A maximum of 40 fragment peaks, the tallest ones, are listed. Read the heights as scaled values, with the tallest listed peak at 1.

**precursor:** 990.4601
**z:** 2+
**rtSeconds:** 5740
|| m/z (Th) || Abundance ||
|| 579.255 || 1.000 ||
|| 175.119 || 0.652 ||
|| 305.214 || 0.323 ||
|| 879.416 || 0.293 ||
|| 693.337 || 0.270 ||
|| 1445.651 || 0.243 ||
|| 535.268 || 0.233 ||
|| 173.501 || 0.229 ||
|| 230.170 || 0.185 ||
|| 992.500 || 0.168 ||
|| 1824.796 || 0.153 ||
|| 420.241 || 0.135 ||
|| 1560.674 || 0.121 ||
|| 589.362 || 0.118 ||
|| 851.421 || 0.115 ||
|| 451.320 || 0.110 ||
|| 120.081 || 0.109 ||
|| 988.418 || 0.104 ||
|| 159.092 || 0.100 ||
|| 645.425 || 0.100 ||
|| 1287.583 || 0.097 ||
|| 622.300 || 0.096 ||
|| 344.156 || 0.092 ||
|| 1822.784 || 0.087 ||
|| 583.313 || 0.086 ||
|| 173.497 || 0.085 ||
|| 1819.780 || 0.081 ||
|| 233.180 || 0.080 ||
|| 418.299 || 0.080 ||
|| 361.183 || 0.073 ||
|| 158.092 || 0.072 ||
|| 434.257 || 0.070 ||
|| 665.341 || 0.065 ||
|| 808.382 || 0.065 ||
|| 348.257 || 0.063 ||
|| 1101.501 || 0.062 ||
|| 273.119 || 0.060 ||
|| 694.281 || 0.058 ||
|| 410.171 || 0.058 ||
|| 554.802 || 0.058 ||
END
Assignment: (tmtpro)-DDSAWLFFDSMADR, 99%
Modifications: a TMTpro tag on the N-terminus | Chemical formula: C82[13C]7H127N19[15N]2O28S | Matched intensity: 74% | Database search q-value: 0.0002 | Protein match: Ubiquitin carboxyl-terminal hydrolase CYLD (Cyld, Q66H62) | Position in protein: 878-891 | Taxon: Rattus norvegicus | Measured neutral mass: 1978.906 Da | Stretches of unproven order: S10-M11, A12-D13
Identified fragments: 175.119 -> y1 | 361.183 -> y3 | 579.255 -> y5 | 694.281 -> y6 | 988.418 -> y8 | 1101.501 -> y9 | 1287.583 -> y10 | 1445.651 -> y12 | 1560.674 -> y13 | 420.241 -> b1 | 535.268 -> b2 | 622.300 -> b3 | 693.337 -> b4 | 879.416 -> b5 | 992.500 -> b6 | 158.092 -> y1-NH3 | 273.119 -> y2-NH3 | 344.156 -> y3-NH3 | 665.341 -> a4 | 851.421 -> a5 | 410.171 -> int(FFD) | 120.081 -> immonium F | 159.092 -> immonium W | 305.214 -> tag ion

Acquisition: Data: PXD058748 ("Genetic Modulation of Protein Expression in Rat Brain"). Sample species: Rattus norvegicus. Protease for the digest: trypsin. Instrument used: Orbitrap Fusion. Fragmentation used: HCD.